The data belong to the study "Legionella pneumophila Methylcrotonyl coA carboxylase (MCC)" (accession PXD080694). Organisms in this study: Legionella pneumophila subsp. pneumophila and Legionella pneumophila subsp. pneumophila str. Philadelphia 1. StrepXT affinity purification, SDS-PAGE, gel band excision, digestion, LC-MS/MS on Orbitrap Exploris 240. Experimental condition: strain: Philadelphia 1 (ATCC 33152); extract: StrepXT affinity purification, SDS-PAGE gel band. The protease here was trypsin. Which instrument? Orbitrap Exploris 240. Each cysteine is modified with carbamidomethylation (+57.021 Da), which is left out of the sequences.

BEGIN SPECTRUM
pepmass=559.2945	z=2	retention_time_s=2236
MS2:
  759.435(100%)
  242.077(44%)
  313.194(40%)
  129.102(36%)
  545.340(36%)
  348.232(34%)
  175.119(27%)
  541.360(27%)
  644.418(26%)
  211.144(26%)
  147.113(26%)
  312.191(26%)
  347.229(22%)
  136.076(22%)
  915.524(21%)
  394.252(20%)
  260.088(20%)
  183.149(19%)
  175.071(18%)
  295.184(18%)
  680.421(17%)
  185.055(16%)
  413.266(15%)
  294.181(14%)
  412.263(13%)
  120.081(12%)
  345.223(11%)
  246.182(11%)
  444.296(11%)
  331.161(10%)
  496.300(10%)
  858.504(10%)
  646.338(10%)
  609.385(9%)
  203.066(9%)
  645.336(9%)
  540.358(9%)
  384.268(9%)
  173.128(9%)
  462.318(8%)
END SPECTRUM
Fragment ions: {"y1": 175.119, "y4": 496.300, "y5": 609.385, "y6": 680.421}
ID: NDAHALHLAR [80%]; DSGITVEQLR [5%]
Different peptides fit this precursor.
Measured neutral mass: 1116.574 Da